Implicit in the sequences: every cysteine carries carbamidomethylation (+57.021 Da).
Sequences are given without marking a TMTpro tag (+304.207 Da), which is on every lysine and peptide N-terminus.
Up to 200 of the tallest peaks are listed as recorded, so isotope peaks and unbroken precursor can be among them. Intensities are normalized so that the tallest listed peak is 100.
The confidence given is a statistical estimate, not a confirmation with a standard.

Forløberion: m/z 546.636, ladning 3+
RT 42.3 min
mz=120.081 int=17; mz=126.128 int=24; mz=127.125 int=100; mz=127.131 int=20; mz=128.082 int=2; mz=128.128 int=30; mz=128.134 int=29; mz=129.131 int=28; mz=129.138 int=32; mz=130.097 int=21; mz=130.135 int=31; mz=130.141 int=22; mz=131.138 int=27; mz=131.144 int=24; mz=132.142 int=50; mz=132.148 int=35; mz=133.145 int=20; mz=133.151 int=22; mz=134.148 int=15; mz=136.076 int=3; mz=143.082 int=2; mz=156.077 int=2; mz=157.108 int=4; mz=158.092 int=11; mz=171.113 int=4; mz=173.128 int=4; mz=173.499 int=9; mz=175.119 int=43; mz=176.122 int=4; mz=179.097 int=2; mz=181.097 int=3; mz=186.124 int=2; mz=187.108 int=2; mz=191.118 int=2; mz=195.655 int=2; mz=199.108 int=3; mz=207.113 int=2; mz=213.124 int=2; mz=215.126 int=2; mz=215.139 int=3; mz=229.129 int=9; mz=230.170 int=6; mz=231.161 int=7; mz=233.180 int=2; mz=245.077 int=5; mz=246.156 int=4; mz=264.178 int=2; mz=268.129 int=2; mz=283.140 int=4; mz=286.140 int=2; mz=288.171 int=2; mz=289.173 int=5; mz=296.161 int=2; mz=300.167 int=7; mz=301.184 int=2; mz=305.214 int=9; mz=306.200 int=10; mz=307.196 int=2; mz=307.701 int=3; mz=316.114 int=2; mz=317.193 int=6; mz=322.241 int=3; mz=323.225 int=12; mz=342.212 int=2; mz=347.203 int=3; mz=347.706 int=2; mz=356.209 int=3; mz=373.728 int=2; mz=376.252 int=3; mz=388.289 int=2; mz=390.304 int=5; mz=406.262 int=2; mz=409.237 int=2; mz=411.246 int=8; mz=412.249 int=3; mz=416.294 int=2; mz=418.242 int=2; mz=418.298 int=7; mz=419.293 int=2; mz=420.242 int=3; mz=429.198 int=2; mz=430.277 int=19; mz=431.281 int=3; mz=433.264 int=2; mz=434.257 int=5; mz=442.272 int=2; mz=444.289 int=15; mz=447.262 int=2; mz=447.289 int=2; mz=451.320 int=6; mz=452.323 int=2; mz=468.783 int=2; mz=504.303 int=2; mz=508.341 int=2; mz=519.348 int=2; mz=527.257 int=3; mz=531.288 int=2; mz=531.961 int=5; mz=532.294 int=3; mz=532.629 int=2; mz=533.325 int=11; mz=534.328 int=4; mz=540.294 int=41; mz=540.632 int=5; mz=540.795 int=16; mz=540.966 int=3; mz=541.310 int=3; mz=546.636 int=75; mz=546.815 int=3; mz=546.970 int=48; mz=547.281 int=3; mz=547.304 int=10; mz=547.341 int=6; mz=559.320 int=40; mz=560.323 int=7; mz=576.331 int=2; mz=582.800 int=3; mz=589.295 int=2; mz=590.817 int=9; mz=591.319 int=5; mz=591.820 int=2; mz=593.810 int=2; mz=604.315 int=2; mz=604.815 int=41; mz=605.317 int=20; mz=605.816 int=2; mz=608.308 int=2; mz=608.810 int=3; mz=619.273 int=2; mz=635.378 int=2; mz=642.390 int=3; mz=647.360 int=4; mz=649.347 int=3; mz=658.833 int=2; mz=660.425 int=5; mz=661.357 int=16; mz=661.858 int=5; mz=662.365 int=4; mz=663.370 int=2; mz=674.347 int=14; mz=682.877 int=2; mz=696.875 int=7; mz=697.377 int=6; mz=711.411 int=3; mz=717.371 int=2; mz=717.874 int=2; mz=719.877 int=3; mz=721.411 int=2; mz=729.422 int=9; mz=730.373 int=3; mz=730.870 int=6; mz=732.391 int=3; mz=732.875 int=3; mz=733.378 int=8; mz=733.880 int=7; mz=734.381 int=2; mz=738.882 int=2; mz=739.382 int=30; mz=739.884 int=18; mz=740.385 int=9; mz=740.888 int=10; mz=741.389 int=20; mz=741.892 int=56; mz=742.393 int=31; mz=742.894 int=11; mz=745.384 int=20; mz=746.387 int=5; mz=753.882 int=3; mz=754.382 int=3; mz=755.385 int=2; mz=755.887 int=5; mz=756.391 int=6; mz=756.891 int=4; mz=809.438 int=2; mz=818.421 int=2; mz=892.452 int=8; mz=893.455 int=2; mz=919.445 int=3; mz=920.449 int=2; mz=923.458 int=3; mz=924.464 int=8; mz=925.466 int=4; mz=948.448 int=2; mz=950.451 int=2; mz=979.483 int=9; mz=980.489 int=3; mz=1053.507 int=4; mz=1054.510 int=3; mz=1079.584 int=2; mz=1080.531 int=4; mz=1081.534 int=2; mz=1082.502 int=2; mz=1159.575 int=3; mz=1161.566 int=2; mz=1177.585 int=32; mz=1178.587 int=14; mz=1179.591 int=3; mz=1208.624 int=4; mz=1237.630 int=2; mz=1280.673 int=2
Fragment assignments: y1 = 175.119; y2 = 246.156; y3 = 317.193; y4 = 430.277; y5 = 559.320; y6 = 674.347; y7 = 745.384; y8 = 892.452; y9 = 979.483; y10 = 1080.531; y11 = 1177.585; y11²⁺ = 589.295; b1²⁺ = 231.161; b4²⁺ = 373.728; b5²⁺ = 447.262; b7 = 1079.584; b7²⁺ = 540.294; b8 = 1208.624; b8²⁺ = 604.815; b9²⁺ = 661.357; b10²⁺ = 696.875; b11²⁺ = 732.391; y1-H2O = 157.108; y1-NH3 = 158.092; y2-NH3 = 229.129; y3-NH3 = 300.167; y5-H2O = 541.310; y11-H2O = 1159.575; b3-NH3 = 642.390; b4-NH3 = 729.422; b7-H2O²⁺ = 531.288; p³⁺ = 546.636; int. AA = 143.082; int. PT-CO = 171.113; int. PT-H2O = 181.097; int. PT = 199.108; int. DE = 245.077; int. PTS-H2O = 268.129; int. PTS = 286.140; int. ADE = 316.114; int. ADEL = 429.198; int. PTSFAD = 619.273; imm. F = 120.081; intact tag = 305.214; reporter ion = 126.128; reporter ion = 127.125; reporter ion = 127.131; reporter ion = 128.128; reporter ion = 128.134; reporter ion = 129.131; reporter ion = 129.138; reporter ion = 130.135; reporter ion = 130.141; reporter ion = 131.138; reporter ion = 131.144; reporter ion = 132.142; reporter ion = 132.148; reporter ion = 133.145; reporter ion = 133.151; reporter ion = 134.148; y1 iso1 = 176.122; y4 iso1 = 431.281; b7²⁺ iso1 = 540.795; p³⁺ iso1 = 546.970; p³⁺ iso2 = 547.304; y5 iso1 = 560.323; b8²⁺ iso1 = 605.317; b8²⁺ iso2 = 605.816; b9²⁺ iso1 = 661.858; b9²⁺ iso2 = 662.365; b10²⁺ iso1 = 697.377; y7 iso1 = 746.387; y8 iso1 = 893.455; y9 iso1 = 980.489; y10 iso1 = 1081.534; y11 iso1 = 1178.587; y11 iso2 = 1179.591
Match: RPTSFADELAAR (99%)
Formula: C65[13C]7H117N19[15N]2O22; Bonds covered: 11 of 11; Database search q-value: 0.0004

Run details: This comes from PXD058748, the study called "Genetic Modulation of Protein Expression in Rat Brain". organism=Rattus norvegicus. Experimental condition: material: whole brain. Proteolysis was carried out with trypsin. How were the spectra acquired? On Orbitrap Fusion, using HCD.